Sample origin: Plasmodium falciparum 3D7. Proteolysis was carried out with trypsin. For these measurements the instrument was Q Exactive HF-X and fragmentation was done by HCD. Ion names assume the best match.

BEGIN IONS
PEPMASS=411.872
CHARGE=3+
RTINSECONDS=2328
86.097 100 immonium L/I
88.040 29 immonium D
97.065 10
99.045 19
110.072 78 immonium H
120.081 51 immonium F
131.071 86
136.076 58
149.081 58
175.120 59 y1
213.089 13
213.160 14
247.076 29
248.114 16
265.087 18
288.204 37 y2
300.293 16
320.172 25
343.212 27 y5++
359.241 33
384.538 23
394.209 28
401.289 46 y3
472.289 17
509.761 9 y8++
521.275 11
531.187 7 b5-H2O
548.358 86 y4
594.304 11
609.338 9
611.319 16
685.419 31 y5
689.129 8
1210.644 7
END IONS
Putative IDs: {"QSDAM[Oxidation]HFLLR": "99%"}
Modified residues: oxidation on M5; Elemental formula: C53H84N16O16S; Bonds covered: 6 of 9; Source protein: Ribosomal protein L15 (PF3D7_0415900, C0H4A6); Protein positions: 15-24